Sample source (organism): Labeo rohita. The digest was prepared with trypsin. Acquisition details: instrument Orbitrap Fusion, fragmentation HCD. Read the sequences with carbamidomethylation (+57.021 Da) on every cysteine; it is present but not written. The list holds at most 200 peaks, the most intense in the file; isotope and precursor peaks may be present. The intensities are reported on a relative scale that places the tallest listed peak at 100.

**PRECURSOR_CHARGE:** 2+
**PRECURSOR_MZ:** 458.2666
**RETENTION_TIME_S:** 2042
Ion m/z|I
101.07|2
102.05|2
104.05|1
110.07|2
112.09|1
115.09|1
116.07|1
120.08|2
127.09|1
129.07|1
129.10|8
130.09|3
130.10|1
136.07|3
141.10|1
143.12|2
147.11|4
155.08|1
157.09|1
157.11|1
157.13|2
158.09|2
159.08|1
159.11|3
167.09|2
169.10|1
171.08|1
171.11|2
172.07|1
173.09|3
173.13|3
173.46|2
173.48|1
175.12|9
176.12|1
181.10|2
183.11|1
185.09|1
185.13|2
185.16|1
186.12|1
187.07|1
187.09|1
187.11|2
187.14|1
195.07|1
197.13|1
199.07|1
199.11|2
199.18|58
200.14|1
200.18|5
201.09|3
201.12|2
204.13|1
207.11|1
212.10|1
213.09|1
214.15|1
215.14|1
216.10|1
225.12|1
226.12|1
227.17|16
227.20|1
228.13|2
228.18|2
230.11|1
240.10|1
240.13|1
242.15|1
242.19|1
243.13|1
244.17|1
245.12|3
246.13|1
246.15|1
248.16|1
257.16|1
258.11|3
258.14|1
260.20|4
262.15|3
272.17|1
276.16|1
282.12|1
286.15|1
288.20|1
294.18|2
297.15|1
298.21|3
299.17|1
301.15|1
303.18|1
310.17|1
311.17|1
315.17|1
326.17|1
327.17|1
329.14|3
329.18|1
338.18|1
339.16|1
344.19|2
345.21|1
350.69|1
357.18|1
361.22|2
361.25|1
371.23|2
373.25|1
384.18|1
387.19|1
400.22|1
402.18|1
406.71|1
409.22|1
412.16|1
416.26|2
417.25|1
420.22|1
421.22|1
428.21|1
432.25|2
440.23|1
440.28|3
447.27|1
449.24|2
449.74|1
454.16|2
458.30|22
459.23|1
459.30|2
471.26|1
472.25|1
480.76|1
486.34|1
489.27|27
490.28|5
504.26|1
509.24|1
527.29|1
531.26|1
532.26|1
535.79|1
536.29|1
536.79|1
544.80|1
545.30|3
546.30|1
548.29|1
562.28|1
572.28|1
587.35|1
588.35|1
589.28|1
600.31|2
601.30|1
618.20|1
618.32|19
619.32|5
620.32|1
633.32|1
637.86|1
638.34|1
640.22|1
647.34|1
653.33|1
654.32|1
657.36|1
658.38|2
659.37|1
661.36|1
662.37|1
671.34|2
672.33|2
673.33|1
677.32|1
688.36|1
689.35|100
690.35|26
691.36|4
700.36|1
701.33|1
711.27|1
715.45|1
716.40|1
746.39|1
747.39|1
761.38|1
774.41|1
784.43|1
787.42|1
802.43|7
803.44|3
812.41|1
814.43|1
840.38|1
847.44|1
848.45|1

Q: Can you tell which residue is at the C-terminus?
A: R, that is, arginine.

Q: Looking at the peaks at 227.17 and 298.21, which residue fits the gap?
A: Subtraction gives 71.04, which matches the residue mass of alanine (A) (71.04).

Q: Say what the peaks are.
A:
175.12 y(1) +R
262.15 y(2) +S
361.22 y(3) +V
432.25 y(4) +A
489.27 y(5) +G
618.32 y(6) +E
689.35 y(7) +A
802.43 y(8) +I
227.17 b(2) +LI
298.21 b(3) +A
157.11 y(1)-H2O
158.09 y(1)-NH3
245.12 y(2)-NH3
344.19 y(3)-NH3
471.26 y(5)-H2O
472.25 y(5)-NH3
600.31 y(6)-H2O
301.15 y(6)-NH3++
671.34 y(7)-H2O
672.33 y(7)-NH3
199.18 a(2)
101.07 GA-CO internal
129.07 GA internal
143.12 AV-CO internal
157.13 IA-CO internal
159.08 EG-CO internal
159.11 VS-CO internal
169.10 VS-H2O internal
171.11 AV internal
173.09 AE-CO internal
185.13 IA internal
187.07 EG internal
187.11 VS internal
201.09 AE internal
228.13 GAV internal
240.10 AEG-H2O internal
240.13 AVS-H2O internal
258.11 AEG internal
258.14 AVS internal
315.17 GAVS internal
329.14 AEGA internal
357.18 EGAV internal
102.05 imm E
112.09 imm R-NH3
176.12 y(1) isotope
200.18 a(2) isotope
228.18 b(2) isotope
246.13 y(2)-NH3 isotope
490.28 y(5) isotope
619.32 y(6) isotope
620.32 y(6) 2nd isotope
690.35 y(7) isotope
691.36 y(7) 2nd isotope
803.44 y(8) isotope

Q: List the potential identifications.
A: LIAEGAVSR
Confidence: almost certain